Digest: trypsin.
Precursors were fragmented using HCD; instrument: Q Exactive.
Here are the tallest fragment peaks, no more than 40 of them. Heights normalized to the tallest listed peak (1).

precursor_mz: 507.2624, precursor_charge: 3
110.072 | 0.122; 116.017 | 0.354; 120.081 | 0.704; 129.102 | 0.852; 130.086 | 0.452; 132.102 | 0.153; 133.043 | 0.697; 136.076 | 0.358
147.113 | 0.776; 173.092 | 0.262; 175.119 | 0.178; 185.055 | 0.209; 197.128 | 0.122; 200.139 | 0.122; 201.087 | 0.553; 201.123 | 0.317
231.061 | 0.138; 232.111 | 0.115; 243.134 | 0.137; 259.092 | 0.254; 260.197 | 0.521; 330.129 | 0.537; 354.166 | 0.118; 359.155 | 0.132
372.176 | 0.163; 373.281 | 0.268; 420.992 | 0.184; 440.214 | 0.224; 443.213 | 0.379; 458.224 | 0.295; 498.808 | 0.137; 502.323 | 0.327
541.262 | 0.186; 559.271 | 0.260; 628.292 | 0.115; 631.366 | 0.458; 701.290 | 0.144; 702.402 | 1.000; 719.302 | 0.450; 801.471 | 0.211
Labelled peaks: y1-H2O 129.102; y1-NH3 130.086; Imm-C(cam) 133.043; y1 147.113; internal AE-CO 173.092; internal AE 201.087; internal VT 201.123; b2 231.061; internal EL 243.134; internal EE 259.092; y2 260.197; internal AEE 330.129; internal EEL-H2O 354.166; b3 359.155; internal EEL 372.176; y3 373.281; b4-H2O 440.214; internal AEEL 443.213; b4 458.224; y4 502.323; b5-H2O 541.262; b5 559.271; y5 631.366; b6-H2O 701.290; y6 702.402; b6 719.302; y7 801.471
Top hit: DDKVTC[Carbamidomethyl]VAEELLK - firm, 99%
Theoretical neutral mass: 1518.7600 Da
Precursor mass error: +3.6 ppm
Explained intensity: 78%
Bond coverage: 11 of 12
Order taken from the database: none